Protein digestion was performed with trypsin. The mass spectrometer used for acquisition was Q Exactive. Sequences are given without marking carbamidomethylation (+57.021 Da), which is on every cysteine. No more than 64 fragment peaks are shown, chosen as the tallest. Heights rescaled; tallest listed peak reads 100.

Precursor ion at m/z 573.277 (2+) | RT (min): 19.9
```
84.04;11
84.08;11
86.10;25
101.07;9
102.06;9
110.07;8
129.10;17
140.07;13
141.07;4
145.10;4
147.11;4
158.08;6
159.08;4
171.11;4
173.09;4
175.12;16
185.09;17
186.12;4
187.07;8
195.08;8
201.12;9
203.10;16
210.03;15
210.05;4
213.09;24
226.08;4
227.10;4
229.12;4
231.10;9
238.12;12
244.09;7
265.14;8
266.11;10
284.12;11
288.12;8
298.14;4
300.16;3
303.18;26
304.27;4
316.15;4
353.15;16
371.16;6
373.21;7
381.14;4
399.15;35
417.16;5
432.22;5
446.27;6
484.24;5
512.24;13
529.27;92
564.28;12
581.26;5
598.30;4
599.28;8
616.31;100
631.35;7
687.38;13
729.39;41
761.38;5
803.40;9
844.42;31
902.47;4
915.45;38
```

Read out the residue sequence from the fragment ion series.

The precursor is at m/z 573.277, its charge is 2+, and its neutral mass is 1144.539 Da.

y ladder (C-terminus first), start = water + proton (19.018):
y1 175.12: +156.10 = R
y2 303.18: +128.06 = Q
y3 432.22: +129.04 = E
y4 529.27: +97.05 = P
y5 616.31: +87.04 = S
y6 729.39: +113.08 = L/I
y7 844.42: +115.03 = D
y8 915.45: +71.03 = A
From the last y ion up to MH+: 230.10 = possibly E + T, or M + V

The b series goes from the N-terminus, and its starting value is a proton (1.007):
b2 231.10: +230.09 = possibly E + T, or M + V
b? 417.16: +186.06 = possibly W, or A + D, or E + G

Reading, N- to C-terminus: [230.09]ADLSPEQR (unresolved stretches are given as masses). L = Leu or Ile.

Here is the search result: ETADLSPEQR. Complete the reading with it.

The gap of 230.09 is ET, calculated 230.090.
The whole peptide comes to 1144.536 Da, against 1144.539 measured.

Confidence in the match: almost certain
Ions assigned: E-H2O immonium = 84.04; L/I immonium = 86.10; Q immonium = 101.07; a1+ = 102.06; int TA-CO = 145.10; int AD-CO = 159.08; int TA = 173.09; y1+ = 175.12; int SP = 185.09; int AD = 187.07; int LS = 201.12; a2+ = 203.10; b2-H2O+ = 213.09; int PE = 227.10; int DL = 229.12; b2+ = 231.10; b3-H2O+ = 284.12; int TAD = 288.12; int DLS-H2O = 298.14; int ADL = 300.16; y2+ = 303.18; int DLS = 316.15; b4-H2O+ = 399.15; b4+ = 417.16; y3+ = 432.22; y4+ = 529.27; y5-H2O+ = 598.30; y5+ = 616.31; y6+ = 729.39; y7+ = 844.42; y8+ = 915.45